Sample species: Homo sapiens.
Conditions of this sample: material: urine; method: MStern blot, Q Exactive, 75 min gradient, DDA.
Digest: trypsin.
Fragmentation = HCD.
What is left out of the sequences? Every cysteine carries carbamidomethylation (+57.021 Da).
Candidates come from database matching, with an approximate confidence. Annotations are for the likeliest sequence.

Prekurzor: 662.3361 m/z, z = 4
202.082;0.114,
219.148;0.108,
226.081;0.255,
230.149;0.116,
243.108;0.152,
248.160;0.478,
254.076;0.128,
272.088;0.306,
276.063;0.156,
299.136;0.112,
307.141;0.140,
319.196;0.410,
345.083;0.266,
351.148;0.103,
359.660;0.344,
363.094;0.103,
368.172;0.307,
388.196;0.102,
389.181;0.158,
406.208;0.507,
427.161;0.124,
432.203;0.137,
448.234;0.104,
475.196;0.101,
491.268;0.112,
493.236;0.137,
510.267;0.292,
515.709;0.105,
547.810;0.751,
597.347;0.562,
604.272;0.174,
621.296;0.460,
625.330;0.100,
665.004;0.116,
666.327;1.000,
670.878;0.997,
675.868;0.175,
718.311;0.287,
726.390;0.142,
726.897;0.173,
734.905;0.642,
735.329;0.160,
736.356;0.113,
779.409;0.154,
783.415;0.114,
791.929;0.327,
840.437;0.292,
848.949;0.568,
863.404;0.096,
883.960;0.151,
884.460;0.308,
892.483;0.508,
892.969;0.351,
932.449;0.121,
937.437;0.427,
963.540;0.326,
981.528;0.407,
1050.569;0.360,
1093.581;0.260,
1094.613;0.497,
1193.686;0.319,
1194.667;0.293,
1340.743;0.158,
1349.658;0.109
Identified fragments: 248.160 -> y2+, 319.196 -> y3+, 448.234 -> y4+, 981.528 -> y8+, 491.268 -> y8++, 1094.613 -> y9+, 547.810 -> y9++, 1193.686 -> y10+, 597.347 -> y10++, 1340.743 -> y11+, 670.878 -> y11++, 734.905 -> y12++, 791.929 -> y13++, 848.949 -> y14++, 406.208 -> b3+, 493.236 -> b4+, 621.296 -> b5+, 735.329 -> b6+, 368.172 -> b6++, 863.404 -> b7+, 432.203 -> b7++, 230.149 -> y2-H2O+, 726.390 -> y12-NH3++, 783.415 -> y13-NH3++, 840.437 -> y14-NH3++, 883.960 -> y15-NH3++, 388.196 -> b3-H2O+, 389.181 -> b3-NH3+, 604.272 -> b5-NH3+, 718.311 -> b6-NH3+, 359.660 -> b6-NH3++, 202.082 -> int(NS), 243.108 -> int(QN), 726.897 -> y12-NH3++ 13C, 884.460 -> y15-NH3++ 13C
Putative peptide: KYNSQNQSNNQFVLYRITEATK
Certainty: almost certain, 99%
Share of listed intensity explained: 62% | Species: Homo sapiens | Neutral mass: 2645.315 Da